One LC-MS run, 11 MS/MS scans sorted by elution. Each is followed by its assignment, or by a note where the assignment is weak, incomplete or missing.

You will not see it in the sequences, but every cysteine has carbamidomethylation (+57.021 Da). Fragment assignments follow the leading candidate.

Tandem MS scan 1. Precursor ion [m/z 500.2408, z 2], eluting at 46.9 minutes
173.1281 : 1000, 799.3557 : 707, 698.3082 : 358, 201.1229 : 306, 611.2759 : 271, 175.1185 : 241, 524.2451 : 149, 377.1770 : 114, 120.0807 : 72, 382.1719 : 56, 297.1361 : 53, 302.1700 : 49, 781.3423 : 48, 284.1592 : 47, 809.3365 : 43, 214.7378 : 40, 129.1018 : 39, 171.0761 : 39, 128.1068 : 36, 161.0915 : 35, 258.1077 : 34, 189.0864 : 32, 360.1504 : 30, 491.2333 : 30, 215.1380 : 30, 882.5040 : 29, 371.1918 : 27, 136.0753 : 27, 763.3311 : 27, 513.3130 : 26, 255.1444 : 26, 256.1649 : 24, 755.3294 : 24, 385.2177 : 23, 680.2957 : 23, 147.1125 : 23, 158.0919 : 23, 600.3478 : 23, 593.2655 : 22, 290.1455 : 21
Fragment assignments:
120.0807 imm. F
158.0919 y(1)-NH3
161.0915 internal TS-CO
171.0761 internal TS-H2O
173.1281 a(2)
175.1185 y(1)
189.0864 internal TS
201.1229 b(2)
215.1380 internal LT
284.1592 b(3)-H2O
290.1455 y(2)
297.1361 y(5)-H2O++
302.1700 b(3)
360.1504 y(3)-NH3
371.1918 b(4)-H2O
377.1770 y(3)
491.2333 prec-H2O++
524.2451 y(4)
593.2655 y(5)-H2O
611.2759 y(5)
680.2957 y(6)-H2O
698.3082 y(6)
781.3423 y(7)-H2O
799.3557 y(7)
Ranking:
1. SLTSSFSDR (confidence 99%)
Molecular formula: C41H66N12O17; Protein match: Matrilin-3 (MATN3, A0A2B4SV97)

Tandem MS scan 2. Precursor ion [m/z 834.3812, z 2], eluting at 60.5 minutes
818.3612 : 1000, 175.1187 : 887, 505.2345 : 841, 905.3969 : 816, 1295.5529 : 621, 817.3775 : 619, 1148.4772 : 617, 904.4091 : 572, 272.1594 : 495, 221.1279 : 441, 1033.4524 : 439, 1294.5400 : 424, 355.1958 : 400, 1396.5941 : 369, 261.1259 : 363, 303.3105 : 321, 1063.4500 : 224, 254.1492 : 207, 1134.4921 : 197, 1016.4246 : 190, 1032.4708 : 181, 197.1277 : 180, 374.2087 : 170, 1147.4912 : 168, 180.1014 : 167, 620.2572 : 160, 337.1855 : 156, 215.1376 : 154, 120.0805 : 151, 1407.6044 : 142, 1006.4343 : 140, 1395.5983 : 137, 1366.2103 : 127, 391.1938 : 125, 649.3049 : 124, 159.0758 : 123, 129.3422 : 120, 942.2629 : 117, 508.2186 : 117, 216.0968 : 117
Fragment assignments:
120.0805 imm. F
159.0758 b(2)
175.1187 y(1)
197.1277 internal LT-H2O
215.1376 internal LT
216.0968 internal QS
254.1492 b(3)-H2O
272.1594 b(3)
355.1958 b(4)-H2O
391.1938 y(3)
505.2345 y(4)
508.2186 y(9)-H2O++
620.2572 y(5)
818.3612 y(7)
905.3969 y(8)
1016.4246 y(9)-NH3
1033.4524 y(9)
1148.4772 y(10)
1295.5529 y(11)
1396.5941 y(12)
Ranking:
1. TGLTFDQSPTN[Deamidated]NTDR (confidence 90%)
2. TGLTFDQSPTNN[Deamidated]TDR (confidence 10%)
Molecular formula: C68H106N20O29

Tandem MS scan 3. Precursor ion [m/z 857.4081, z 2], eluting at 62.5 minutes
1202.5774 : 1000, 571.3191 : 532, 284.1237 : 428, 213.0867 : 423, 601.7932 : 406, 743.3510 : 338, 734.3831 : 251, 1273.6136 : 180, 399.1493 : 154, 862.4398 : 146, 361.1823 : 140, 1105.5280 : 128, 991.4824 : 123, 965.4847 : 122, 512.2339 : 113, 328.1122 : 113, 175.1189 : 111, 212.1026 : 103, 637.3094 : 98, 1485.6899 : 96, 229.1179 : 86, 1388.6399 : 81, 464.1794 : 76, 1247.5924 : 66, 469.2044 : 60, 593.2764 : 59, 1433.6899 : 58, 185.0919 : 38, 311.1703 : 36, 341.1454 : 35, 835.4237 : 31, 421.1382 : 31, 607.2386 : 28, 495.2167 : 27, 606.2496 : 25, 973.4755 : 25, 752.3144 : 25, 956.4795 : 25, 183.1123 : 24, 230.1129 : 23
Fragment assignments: none made
Ranking: unassigned

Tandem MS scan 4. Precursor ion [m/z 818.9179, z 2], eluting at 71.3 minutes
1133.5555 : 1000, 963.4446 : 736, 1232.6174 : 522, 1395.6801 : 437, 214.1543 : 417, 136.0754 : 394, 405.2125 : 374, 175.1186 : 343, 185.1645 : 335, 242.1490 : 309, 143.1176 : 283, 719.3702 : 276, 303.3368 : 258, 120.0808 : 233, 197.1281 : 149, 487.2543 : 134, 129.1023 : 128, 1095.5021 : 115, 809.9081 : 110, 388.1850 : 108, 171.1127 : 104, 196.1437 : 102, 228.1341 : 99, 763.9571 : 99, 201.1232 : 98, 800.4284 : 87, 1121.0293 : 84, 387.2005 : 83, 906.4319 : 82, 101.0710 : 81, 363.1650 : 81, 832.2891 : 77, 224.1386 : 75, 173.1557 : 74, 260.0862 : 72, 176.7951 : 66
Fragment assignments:
101.0710 a(1)
136.0754 imm. Y
143.1176 internal GI-CO
171.1127 internal GI
175.1186 y(1)
201.1232 internal VT
214.1543 a(2)
224.1386 b(2)-H2O
228.1341 internal GIG
242.1490 b(2)
387.2005 b(3)-H2O
388.1850 b(3)-NH3
405.2125 b(3)
487.2543 b(4)-NH3
800.4284 b(8)-H2O
809.9081 prec-H2O++
906.4319 y(8)
963.4446 y(9)
1133.5555 b(11)
1232.6174 b(12)
1395.6801 y(13)
Ranking:
1. QLYVGIGSNSNVTER (confidence 99%)
Molecular formula: C69H113N21O25

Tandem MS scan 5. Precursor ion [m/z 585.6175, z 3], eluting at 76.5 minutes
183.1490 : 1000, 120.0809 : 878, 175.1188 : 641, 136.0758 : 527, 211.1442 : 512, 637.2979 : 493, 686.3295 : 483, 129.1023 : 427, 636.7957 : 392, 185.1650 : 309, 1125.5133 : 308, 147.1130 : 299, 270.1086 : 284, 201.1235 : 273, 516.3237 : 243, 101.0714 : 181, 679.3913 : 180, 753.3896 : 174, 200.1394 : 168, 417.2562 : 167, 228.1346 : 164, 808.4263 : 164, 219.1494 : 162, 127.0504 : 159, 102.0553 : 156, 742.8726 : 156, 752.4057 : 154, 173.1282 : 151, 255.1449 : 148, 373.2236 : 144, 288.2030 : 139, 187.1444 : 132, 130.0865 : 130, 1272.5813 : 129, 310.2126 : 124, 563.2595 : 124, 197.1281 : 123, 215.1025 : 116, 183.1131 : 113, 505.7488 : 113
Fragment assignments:
102.0553 imm. E
120.0809 imm. F
129.1023 y(1)-H2O
130.0865 y(1)-NH3
136.0758 imm. Y
147.1130 y(1)
183.1490 internal PI-CO
211.1442 internal PI
270.1086 b(3)
310.2126 internal PIV
417.2562 y(3)
505.7488 y(8)++
516.3237 y(4)
563.2595 y(9)++
636.7957 y(10)++
637.2979 y(10)++ M+1
679.3913 y(5)
686.3295 y(11)++
742.8726 y(12)++
808.4263 y(6)
1125.5133 y(9)
1272.5813 y(10)
Ranking:
1. GDPIVFDSDEYVNRK with an M+1 precursor (confidence 99%)
Molecular formula: C77H116N20O27

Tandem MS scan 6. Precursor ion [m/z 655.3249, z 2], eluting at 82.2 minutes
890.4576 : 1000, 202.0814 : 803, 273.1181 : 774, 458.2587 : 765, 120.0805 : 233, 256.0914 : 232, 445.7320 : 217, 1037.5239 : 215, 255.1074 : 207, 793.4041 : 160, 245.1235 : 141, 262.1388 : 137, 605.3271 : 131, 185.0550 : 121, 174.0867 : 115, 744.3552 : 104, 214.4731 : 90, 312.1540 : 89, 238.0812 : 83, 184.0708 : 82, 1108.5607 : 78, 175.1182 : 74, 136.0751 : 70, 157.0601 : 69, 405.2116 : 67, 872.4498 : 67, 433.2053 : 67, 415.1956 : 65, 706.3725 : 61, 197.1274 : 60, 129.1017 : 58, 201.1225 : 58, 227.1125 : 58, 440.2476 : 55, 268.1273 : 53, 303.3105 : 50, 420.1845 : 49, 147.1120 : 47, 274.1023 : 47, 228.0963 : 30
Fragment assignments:
120.0805 imm. F
129.1017 y(1)-H2O
147.1120 y(1)
174.0867 a(2)
184.0708 b(2)-H2O
185.0550 b(2)-NH3
197.1274 internal PV
202.0814 b(2)
245.1235 a(3)
255.1074 b(3)-H2O
256.0914 b(3)-NH3
262.1388 y(2)
273.1181 b(3)
312.1540 internal PVD
420.1845 b(4)
433.2053 internal FPST
440.2476 y(4)-H2O
445.7320 y(8)++
458.2587 y(4)
605.3271 y(5)
706.3725 y(6)
793.4041 y(7)
872.4498 y(8)-H2O
890.4576 y(8)
1037.5239 y(9)
1108.5607 y(10)
Ranking:
1. NSAFPSTFPVDK (confidence 75%)
2. another sequence or form (confidence 25%)

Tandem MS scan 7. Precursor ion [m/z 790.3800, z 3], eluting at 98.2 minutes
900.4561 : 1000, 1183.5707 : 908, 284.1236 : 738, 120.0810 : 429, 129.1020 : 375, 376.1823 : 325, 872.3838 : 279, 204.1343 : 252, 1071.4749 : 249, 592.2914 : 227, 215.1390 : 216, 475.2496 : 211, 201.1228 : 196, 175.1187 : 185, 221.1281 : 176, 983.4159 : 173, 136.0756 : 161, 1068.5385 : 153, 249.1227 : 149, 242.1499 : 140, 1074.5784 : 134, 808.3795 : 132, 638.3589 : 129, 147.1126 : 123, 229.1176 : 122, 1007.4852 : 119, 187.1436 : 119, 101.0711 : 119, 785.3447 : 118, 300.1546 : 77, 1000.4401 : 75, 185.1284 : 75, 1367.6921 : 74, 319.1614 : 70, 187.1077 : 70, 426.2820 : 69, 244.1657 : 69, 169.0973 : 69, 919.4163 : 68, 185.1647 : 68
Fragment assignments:
101.0711 imm. Q
120.0810 imm. F
129.1020 a(2)
136.0756 imm. Y
147.1126 y(1)
169.0973 internal PA
185.1284 internal IA
187.1077 y(2)-NH3
201.1228 internal DI-CO
204.1343 y(2)
229.1176 internal DI
284.1236 internal DPA
300.1546 internal ADI
319.1614 y(3)
376.1823 y(4)
426.2820 b(4)
475.2496 y(5)
592.2914 b(11)++
638.3589 b(6)
785.3447 y(7)
808.3795 y(8)-CH4SO
872.3838 y(8)
900.4561 b(8)
983.4159 y(9)-NH3
1000.4401 y(9)
1068.5385 b(10)
1071.4749 y(10)
1183.5707 b(11)
1367.6921 b(13)
Ranking:
1. GVIRPDFDPADIAQSYM[Oxidation]VGDGK with an M+2 precursor (confidence 99%)
Molecular formula: C103H159N27O35S

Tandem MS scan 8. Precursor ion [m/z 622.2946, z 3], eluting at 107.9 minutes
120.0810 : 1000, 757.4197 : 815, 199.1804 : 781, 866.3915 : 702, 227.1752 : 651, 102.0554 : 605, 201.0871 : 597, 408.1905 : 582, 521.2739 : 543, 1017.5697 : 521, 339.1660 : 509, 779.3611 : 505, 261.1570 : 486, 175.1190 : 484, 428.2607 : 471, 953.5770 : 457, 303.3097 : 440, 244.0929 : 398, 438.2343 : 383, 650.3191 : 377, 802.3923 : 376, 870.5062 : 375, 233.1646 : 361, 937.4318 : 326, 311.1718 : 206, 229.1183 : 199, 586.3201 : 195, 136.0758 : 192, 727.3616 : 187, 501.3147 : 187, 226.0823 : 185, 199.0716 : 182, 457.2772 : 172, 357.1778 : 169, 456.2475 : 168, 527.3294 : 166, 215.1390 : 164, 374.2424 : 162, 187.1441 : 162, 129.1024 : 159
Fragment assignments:
102.0554 a(1)
129.1024 y(1)-H2O
201.0871 internal EA
226.0823 b(2)-H2O
229.1183 internal VE
244.0929 b(2)
261.1570 y(2)
339.1660 b(3)-H2O
357.1778 b(3)
408.1905 y(3)
438.2343 b(4)-H2O
456.2475 b(4)
457.2772 y(4)-CH4SO
521.2739 y(4)
586.3201 y(5)-CH4SO
650.3191 y(5)
727.3616 b(7)
779.3611 y(6)
802.3923 y(7)-CH4SO
866.3915 y(7)
937.4318 y(8)
Ranking:
1. ENLVEAAAEASEELM[Oxidation]NK with an M+1 precursor (confidence 99%)
Molecular formula: C76H126N20O32S

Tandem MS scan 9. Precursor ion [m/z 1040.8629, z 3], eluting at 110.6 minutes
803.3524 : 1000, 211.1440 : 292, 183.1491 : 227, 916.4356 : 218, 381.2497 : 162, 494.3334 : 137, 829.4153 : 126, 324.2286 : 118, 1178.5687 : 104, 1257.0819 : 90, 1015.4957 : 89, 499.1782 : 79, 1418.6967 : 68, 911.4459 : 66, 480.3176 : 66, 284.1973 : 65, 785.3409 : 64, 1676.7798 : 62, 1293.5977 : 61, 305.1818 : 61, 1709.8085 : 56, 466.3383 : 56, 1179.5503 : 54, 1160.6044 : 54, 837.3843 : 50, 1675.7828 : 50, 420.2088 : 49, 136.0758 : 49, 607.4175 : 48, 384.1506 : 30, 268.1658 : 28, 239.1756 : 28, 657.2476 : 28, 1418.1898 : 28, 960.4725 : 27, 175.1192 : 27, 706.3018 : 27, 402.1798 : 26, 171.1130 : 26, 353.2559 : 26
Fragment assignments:
136.0758 imm. Y
171.1130 b(2)
183.1491 internal IP-CO
211.1440 internal IP
268.1658 internal GIP
284.1973 b(3)
305.1818 y(3)
324.2286 internal IPL
353.2559 a(4)
381.2497 b(4)
384.1506 internal NPDG
402.1798 y(8)++
420.2088 y(4)
466.3383 a(5)
480.3176 internal PLIGV
494.3334 b(5)
499.1782 internal PGNDD
607.4175 b(6)
706.3018 y(7)
785.3409 y(8)-H2O
803.3524 y(8)
916.4356 y(9)
1015.4957 y(10)
1178.5687 y(11)
1293.5977 y(12)
1418.1898 y(27)++
1418.6967 y(27)++ M+1
1675.7828 y(16)
1676.7798 y(16) M+1
Ranking:
1. LGIPLIGVVDTNHNPDGIDYVIPGNDDSAK with an M+2 precursor (confidence 90%)
Molecular formula: C137H216N36O47

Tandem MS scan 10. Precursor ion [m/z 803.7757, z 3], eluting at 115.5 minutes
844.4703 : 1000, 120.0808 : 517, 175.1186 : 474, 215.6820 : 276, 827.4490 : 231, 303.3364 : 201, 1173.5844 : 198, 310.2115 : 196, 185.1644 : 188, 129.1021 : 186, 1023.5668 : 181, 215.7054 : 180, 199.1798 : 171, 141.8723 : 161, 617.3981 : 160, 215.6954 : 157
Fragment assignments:
175.1186 y(1)
199.1798 a(2)
310.2115 internal LPV
827.4490 b(8)
844.4703 y(7)
1023.5668 b(10)
1173.5844 y(10)
Ranking:
1. LLAEETGLPVLVAEEPLTCVVR with an M+1 precursor (confidence 60%)
2. another sequence or form (confidence 40%)

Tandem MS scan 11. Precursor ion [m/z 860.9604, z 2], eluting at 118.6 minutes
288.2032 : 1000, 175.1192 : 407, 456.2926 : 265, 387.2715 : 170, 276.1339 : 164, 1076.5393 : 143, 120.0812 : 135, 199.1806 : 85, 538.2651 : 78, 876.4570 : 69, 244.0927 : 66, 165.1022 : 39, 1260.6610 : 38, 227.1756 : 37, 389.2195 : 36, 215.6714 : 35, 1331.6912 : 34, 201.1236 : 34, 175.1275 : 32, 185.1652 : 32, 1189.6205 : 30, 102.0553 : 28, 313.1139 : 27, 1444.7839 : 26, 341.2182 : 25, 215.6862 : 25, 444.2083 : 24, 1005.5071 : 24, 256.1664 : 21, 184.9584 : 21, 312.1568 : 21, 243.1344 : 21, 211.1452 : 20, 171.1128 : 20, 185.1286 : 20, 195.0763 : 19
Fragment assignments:
102.0553 imm. E
120.0812 imm. F
175.1192 y(1)
185.1286 internal LA
211.1452 internal PL
256.1664 internal LAA
276.1339 b(2)
389.2195 b(3)
456.2926 y(4)
876.4570 y(8)
1005.5071 y(9)
1076.5393 y(10)
1189.6205 y(11)
1260.6610 y(12)
1331.6912 y(13)
1444.7839 y(14)
Ranking:
1. FQLAALAESAFDPLAR with an M+1 precursor (confidence 99%)
Molecular formula: C79H122N20O23

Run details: Digestion enzyme: trypsin. MS instrument: Q Exactive HF.